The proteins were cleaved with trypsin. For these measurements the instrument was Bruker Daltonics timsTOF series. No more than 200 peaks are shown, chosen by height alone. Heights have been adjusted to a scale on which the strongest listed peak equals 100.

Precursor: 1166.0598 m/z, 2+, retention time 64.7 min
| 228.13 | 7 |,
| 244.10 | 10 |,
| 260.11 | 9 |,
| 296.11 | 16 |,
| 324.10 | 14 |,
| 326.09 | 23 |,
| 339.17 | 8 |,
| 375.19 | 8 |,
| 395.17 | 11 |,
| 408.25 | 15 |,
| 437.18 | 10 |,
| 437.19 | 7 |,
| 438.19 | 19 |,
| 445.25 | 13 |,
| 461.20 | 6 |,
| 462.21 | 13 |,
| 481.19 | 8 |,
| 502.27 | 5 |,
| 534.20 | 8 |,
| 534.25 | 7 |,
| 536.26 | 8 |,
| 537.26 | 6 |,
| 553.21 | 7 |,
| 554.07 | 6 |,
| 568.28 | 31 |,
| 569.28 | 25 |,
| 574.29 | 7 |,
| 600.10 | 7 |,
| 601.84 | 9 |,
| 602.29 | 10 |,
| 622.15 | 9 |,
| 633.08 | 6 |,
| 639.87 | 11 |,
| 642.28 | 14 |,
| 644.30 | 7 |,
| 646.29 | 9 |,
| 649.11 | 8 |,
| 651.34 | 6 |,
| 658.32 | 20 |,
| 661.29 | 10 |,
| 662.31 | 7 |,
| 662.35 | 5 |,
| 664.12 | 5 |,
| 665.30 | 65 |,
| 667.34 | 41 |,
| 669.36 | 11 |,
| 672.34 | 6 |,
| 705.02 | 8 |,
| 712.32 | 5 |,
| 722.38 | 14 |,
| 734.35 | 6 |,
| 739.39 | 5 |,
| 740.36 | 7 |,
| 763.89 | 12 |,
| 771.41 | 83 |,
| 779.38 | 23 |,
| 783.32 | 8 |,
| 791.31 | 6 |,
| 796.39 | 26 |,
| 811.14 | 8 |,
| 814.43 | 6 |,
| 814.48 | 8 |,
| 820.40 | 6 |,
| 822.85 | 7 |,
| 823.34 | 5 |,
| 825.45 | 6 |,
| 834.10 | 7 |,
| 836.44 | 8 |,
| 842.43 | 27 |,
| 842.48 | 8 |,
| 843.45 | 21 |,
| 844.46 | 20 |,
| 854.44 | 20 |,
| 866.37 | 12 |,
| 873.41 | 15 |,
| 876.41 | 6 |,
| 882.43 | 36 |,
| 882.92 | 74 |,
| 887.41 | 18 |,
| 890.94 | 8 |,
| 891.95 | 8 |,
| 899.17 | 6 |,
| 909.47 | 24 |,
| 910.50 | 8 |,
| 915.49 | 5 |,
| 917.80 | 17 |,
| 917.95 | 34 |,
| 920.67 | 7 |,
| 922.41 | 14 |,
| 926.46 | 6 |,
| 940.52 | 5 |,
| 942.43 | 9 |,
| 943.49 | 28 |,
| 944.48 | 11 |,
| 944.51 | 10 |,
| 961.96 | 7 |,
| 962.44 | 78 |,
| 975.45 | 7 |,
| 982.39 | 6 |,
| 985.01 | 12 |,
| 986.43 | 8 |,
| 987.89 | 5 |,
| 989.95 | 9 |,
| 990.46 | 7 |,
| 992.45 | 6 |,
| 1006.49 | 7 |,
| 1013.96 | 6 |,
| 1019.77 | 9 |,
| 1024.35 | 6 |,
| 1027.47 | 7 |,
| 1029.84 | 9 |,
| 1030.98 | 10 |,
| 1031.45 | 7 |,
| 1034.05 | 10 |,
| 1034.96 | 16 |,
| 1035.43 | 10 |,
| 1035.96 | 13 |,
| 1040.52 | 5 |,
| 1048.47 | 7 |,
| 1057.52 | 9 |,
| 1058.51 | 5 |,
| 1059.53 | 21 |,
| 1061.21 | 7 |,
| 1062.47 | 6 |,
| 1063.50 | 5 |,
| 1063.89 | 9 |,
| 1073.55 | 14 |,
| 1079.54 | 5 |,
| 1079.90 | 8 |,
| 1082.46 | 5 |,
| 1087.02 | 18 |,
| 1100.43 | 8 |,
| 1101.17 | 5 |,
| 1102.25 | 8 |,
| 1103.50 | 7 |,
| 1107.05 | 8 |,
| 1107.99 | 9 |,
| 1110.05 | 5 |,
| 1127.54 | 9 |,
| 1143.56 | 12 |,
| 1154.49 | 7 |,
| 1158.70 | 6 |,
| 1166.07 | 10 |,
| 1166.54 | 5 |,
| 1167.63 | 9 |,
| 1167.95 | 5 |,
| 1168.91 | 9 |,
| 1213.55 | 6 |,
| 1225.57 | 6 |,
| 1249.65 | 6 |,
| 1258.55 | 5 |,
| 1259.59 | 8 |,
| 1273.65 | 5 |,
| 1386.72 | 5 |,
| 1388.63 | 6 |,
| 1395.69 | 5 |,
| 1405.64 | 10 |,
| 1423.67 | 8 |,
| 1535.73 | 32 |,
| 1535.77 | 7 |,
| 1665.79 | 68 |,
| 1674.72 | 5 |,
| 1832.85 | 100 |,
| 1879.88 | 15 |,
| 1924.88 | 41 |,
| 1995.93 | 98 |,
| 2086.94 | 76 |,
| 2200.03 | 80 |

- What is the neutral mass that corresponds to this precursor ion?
  That works out to 2330.105 Da: (m/z − 1.00728) × 2.

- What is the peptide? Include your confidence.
  GFPIDQLATDSNYLEVC(cam)YIL
Probability: 99%
Could also be: n/a

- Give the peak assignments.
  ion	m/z
y3	408.25
y4	568.28
b6	658.32
y5	667.34
b7	771.41
y6	796.39
b8	842.43
y7	909.47
a9	915.49
b9-NH3	926.46
b9	943.49
b11-H2O	1127.54
p^2	1166.07
b12	1259.59
y11	1388.63
b13-NH3	1405.64
b14	1535.73
b18	2086.94
b19	2200.03